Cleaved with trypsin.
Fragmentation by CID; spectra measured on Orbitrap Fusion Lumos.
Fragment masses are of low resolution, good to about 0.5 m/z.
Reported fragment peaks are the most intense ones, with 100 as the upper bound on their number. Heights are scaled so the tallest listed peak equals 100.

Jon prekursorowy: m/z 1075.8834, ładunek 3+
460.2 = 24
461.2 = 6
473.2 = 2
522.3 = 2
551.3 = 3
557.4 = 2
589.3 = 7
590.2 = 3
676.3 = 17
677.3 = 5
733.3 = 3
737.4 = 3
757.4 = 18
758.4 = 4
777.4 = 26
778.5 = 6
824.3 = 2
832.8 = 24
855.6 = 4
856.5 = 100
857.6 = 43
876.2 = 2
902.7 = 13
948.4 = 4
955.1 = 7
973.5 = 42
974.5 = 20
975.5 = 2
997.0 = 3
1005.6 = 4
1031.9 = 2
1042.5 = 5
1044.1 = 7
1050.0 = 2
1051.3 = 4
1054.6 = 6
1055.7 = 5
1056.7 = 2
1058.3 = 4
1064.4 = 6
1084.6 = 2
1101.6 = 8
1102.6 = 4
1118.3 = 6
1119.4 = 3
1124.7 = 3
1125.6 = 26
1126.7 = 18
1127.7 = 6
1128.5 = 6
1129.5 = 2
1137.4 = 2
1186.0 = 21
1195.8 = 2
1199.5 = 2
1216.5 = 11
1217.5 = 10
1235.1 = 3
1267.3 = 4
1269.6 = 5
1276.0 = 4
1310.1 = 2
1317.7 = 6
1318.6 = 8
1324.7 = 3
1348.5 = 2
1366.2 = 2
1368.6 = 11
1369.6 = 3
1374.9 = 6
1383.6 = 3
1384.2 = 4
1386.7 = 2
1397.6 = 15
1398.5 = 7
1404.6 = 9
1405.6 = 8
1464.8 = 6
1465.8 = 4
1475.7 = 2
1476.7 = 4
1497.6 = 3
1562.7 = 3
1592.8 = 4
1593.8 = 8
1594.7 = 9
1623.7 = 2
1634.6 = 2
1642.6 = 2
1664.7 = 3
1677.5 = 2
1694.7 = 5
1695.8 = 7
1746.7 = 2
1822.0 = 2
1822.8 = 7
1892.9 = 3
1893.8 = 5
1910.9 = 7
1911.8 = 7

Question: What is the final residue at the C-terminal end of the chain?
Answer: Arginine [R].

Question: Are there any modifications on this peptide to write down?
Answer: Yes, namely a TMT 6/10/11-plex tag on the N-terminus.

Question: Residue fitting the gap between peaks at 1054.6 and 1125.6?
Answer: The step is 71.0; alanine (A) has residue mass 71.0 and matches it.

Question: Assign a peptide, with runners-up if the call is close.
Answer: [TMT6plex]-TPETVVPTAPELQASASTDQPVTSEPTSR - 99%

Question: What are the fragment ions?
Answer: {"y4": 460.2, "y4 13C": 461.2, "y10++": 551.3, "b3": 557.4, "y5": 589.3, "y5 13C": 590.2, "y6": 676.3, "y6 13C": 677.3, "b5": 757.4, "b5 13C": 758.4, "y7": 777.4, "y7 13C": 778.5, "b14++": 832.8, "b6": 856.5, "b6 13C": 857.6, "b16-H2O++": 902.7, "b17++": 955.1, "y9": 973.5, "y9 13C": 974.5, "b18++": 1005.6, "b8": 1054.6, "b8 13C": 1055.7, "y10": 1101.6, "y10 13C": 1102.6, "b9": 1125.6, "b9 13C": 1126.7, "y23++": 1186.0, "y11 or b22-H2O++": 1216.5, "y24++": 1235.1, "y12": 1317.7, "y13-H2O": 1386.7, "y13": 1404.6, "y13 13C": 1405.6, "b12": 1464.8, "b12 13C": 1465.8, "y14": 1475.7, "y15": 1562.7, "b13": 1592.8, "b16": 1822.0}

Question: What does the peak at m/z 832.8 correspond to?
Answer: The peak at m/z 832.8 is the ion b14++, which here means the first 14 residues (TPETVVPTAPELQA), charge 2+.

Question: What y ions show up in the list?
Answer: y4, y5, y6, y7, y9, y10, y12, y13, y14, y15, y23 and y24.